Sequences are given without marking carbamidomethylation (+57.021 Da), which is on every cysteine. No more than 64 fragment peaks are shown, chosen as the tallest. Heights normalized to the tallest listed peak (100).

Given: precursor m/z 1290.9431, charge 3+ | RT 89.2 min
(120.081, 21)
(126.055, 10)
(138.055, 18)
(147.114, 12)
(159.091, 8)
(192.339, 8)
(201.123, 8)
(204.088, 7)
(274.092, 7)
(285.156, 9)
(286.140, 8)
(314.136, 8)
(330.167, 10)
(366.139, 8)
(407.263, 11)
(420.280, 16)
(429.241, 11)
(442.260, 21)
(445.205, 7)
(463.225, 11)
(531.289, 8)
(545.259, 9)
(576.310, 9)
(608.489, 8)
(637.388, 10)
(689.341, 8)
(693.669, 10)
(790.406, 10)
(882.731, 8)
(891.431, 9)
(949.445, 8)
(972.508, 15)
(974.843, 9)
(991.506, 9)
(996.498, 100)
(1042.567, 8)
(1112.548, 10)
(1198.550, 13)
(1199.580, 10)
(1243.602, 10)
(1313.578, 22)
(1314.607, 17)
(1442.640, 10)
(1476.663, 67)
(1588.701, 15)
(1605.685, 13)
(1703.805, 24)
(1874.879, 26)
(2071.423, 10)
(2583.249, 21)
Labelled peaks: 147.114 is y1 | 407.263 is y3 | 996.498 is y8 | 1198.550 is y10 | 1313.578 is y11 | 1476.663 is y12 | 1605.685 is y13 | 1874.879 is y16 | 463.225 is b4 | 576.310 is b5 | 790.406 is b7 | 891.431 is b8 | 445.205 is b4-H2O | 972.508 is b9-H2O | 201.123 is TV internal | 285.156 is QVG internal | 314.136 is DPT internal | 330.167 is SEI internal | 120.081 is imm(F)
Proposed peptides:
#1 FVSEIVDTVYEDGDSIQVGLVQ[Deamidated]YN[Deamidated]SDPTDEFFLK (confidence 45%)
#2 FVSEIVDTVYEDGDSIQVGLVQYN[Deamidated]SDPTDEFFLK with an M+1 precursor (confidence 45%)
The extra dalton could be deamidation or an isotope peak.
From protein: Collagen alpha-3(VI) chain (COL6A3, P12111); Protein positions: 1661-1694; Species: Homo sapiens; Observed mass: 3869.807 Da

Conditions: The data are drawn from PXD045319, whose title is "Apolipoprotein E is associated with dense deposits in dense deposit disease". Species: Homo sapiens. Experimental condition: material: laser-microdissected glomeruli (FFPE kidney biopsy). Cleavage enzyme: trypsin.